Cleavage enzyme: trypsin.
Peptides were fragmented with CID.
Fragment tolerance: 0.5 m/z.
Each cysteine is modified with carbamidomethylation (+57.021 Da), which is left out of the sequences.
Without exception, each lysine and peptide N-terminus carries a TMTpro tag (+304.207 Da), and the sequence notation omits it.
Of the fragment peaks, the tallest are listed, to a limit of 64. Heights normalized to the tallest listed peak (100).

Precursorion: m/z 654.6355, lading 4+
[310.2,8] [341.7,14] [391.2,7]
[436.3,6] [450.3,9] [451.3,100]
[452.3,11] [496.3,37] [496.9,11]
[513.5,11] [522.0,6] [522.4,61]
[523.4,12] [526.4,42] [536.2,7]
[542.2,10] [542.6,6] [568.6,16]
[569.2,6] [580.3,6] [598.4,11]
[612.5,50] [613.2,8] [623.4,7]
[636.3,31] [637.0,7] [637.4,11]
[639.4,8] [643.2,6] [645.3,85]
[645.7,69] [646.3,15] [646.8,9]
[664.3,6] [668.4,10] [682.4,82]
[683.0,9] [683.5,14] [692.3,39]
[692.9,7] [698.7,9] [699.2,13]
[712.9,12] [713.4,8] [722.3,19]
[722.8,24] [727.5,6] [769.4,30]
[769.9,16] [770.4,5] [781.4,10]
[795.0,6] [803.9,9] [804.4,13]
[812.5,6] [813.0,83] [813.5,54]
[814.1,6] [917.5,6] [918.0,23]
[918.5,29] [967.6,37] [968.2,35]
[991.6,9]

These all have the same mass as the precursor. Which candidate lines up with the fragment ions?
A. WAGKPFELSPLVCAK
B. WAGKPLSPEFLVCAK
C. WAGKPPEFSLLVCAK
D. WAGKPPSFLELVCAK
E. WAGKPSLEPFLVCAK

Option A, WAGKPFELSPLVCAK.

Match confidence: very high
Identified fragments:
y1: 451.3
y2: 522.4
y3: 682.4
y4: 781.4
y6: 991.6
y6++: 496.3
b4++: 526.4
b7++: 712.9
b8++: 769.4
b9++: 813.0
b11++: 918.5
b12++: 967.6
y3-H2O: 664.3
y1 isotope: 452.3
y2 isotope: 523.4